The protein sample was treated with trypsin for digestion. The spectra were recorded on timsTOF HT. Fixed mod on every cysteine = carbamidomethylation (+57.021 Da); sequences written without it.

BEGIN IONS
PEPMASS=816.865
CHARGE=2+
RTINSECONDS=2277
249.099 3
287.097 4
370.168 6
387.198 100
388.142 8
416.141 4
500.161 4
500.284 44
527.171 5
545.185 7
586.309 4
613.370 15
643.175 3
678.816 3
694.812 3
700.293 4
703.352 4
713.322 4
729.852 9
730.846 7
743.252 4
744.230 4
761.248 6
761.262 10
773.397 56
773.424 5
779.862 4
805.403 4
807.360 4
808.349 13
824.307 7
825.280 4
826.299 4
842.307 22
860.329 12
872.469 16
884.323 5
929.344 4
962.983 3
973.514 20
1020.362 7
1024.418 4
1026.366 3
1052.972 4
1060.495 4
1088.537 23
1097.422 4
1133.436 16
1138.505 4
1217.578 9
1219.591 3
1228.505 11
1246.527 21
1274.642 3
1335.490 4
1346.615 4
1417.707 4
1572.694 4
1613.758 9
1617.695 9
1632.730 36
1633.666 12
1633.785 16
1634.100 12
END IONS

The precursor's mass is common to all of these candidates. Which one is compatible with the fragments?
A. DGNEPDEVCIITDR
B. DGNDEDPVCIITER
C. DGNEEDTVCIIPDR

Choice C, DGNEEDTVCIIPDR. b and y ions matched in the spectrum: 5 for A, 6 for B and 18 for C.

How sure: 99%
Interpreted peaks: 387.198 (y3), 773.397 (y6), 500.284 (y4), 1088.537 (y9), 842.307 (b8-H2O), 1246.527 (b11), 973.514 (y8), 872.469 (y7), 1133.436 (b10), 613.370 (y5), 808.349 (precursor-NH3++), 860.329 (b8), 1228.505 (b11-H2O), 761.262 (b7), 1217.578 (y10), 1020.362 (b9), 545.185 (b5), 730.846 (y12++), 370.168 (y3-NH3), 527.171 (b5-H2O), 743.252 (b7-H2O), 744.230 (b7-NH3), 287.097 (b3), 416.141 (b4), 1346.615 (y11), 643.175 (b6-NH3)